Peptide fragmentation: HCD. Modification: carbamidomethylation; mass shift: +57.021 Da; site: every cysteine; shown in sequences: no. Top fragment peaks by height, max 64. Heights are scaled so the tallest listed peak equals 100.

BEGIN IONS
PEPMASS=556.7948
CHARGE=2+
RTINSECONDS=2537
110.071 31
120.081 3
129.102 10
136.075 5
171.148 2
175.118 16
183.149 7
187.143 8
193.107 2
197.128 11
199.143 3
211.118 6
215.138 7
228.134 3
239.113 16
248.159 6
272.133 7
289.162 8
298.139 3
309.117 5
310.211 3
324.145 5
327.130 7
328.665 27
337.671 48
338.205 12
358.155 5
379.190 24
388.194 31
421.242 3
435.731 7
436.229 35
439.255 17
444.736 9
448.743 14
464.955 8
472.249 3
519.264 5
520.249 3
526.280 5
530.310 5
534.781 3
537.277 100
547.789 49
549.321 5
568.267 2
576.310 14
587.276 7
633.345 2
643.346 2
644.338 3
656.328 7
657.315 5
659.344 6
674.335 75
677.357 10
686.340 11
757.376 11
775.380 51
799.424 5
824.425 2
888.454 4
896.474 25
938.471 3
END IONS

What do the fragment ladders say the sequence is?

The precursor at m/z 556.7948 with charge 2+ has a neutral mass of 1111.575 Da.

The y ions, taken from the C-terminus, build up from water plus a proton (19.018):
y1 175.118: +156.100 = R
y2 289.162: +114.044 = N
y3 436.229: +147.067 = F
y4 537.277: +101.048 = T
y5 674.335: +137.058 = H
y6 775.380: +101.045 = T
y7 888.454: +113.074 = L/I
Last y ion to whole peptide (MH+): 224.13 = a gap that this step does not resolve

Start at 1.007 (a proton) and follow the b series from the N-terminus:
b(n) 338.205: +337.198 = a gap that this step does not resolve
b(n) 439.255: +101.050 = T
b(n) 576.310: +137.055 = H
b(n) 677.357: +101.047 = T
b(n) 824.425: +147.068 = F
b(n) 938.471: +114.046 = N
Final b -> MH+ less water: 156.10 = R

From these steps alone: {224.13}LTHTFNR. Leu and Ile weigh the same, so both are written L.

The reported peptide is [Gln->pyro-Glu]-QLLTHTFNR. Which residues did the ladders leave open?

Gap 224.13 -> [Gln->pyro-Glu]-QL (224.116)
Calculated mass 1111.577 Da; observed 1111.575 Da.

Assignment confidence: almost certain
Peak assignments: 110.071 immonium H, 120.081 immonium F, 175.118 y1, 187.143 LT-CO internal, 197.128 a2, 211.118 TH-CO internal, 215.138 LT internal, 239.113 TH internal, 272.133 y2-NH3, 289.162 y2, 310.211 a3, 328.665 y5-H2O(2+), 337.671 y5(2+), 338.205 b3, 379.190 y6-H2O(2+), 388.194 y6(2+), 421.242 b4-H2O, 435.731 y7-H2O(2+), 436.229 y3, 439.255 b4, 444.736 y7(2+), 519.264 y4-H2O, 520.249 y4-NH3, 537.277 y4, 547.789 precursor-H2O(2+), 576.310 b5, 656.328 y5-H2O, 657.315 y5-NH3, 659.344 b6-H2O, 674.335 y5, 677.357 b6, 757.376 y6-H2O, 775.380 y6, 824.425 b7, 888.454 y7, 938.471 b8